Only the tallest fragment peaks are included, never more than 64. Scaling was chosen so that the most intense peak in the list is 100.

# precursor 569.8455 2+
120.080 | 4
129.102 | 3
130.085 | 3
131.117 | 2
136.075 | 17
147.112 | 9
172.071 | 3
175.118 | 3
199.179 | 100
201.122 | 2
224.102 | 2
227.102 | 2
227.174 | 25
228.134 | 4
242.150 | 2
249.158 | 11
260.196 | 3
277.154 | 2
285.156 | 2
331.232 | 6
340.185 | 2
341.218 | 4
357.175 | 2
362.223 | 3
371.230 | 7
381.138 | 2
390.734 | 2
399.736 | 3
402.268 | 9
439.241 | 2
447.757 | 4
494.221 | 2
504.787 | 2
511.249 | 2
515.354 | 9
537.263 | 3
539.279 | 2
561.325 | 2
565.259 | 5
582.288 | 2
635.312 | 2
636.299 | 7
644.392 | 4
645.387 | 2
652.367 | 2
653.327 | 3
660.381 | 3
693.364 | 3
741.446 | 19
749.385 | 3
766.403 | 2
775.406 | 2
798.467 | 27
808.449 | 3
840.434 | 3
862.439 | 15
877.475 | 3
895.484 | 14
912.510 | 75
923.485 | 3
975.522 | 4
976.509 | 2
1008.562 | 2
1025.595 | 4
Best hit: LINGPELAALK
Match probability: 99%
Alternatives: none
Molecular formula: C52H91N13O15
Mass error: +0.6 ppm
Bond coverage: 10 of 10
Residues whose order the peaks leave open: none
Fragment annotation:
147.112  y1
260.196  y2
331.232  y3
402.268  y4
515.354  y5
644.392  y6
741.446  y7
371.230  y7(2+)
798.467  y8
399.736  y8(2+)
912.510  y9
1025.595  y10
227.174  b2
341.218  b3
808.449  b8
129.102  y1-H2O
130.085  y1-NH3
362.223  y7-H2O(2+)
390.734  y8-H2O(2+)
895.484  y9-NH3
447.757  y9-H2O(2+)
1008.562  y10-NH3
504.787  y10-NH3(2+)
199.179  a2
561.325  prec-NH3(2+)
172.071  int. NG
227.102  int. PE
228.134  int. IN
285.156  int. ING
340.185  int. PEL

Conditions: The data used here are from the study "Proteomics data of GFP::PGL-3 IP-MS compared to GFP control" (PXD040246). Taxonomy: Caenorhabditis elegans. Conditions of this sample: material: embryos; treatment: heat stress (26 °C); extract: GFP-Trap immunoprecipitation. The protease used was trypsin. Spectra from Orbitrap Exploris 480, fragmentation method HCD.